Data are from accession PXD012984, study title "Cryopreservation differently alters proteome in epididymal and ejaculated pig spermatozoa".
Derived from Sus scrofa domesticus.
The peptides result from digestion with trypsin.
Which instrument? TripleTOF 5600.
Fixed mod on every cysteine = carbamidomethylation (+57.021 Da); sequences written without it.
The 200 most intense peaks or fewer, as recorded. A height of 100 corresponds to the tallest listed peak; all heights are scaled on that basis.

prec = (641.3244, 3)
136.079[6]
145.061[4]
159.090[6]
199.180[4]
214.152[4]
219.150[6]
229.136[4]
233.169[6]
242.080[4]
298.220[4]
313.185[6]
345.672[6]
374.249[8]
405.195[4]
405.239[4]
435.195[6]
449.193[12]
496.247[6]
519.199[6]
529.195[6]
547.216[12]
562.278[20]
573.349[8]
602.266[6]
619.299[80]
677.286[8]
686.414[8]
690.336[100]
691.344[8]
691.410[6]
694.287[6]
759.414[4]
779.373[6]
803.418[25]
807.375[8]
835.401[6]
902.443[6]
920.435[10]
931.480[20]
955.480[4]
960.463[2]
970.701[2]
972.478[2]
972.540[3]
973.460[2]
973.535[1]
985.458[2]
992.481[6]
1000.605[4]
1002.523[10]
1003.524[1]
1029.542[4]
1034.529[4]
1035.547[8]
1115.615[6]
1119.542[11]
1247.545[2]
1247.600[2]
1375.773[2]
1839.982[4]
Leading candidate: GSDTWFILAQIAGLCNR, 0.99
Mass error: -0.1 ppm
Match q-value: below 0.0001
Protein match: Sodium/potassium-transporting ATPase subunit alpha (ATP1A4, A0A344X2S4)
Location: 423-439
Species: Sus scrofa
Fragment ions: 145.061 b(2), 159.090 Imm-W, 242.080 b(3)-H2O, 313.185 internal LAQ, 345.672 y(6)++, 449.193 y(3), 529.195 b(5)-H2O, 547.216 b(5), 562.278 y(4), 602.266 y(5)-NH3, 619.299 y(5), 690.336 y(6), 691.344 y(6) isotope, 694.287 b(6), 779.373 a(7), 803.418 y(7), 807.375 b(7), 902.443 b(8)-H2O, 920.435 b(8), 931.480 y(8), 973.460 b(9)-H2O, 1002.523 y(9), 1003.524 y(9) isotope, 1115.615 y(10), 1119.542 b(10), 1375.773 y(12)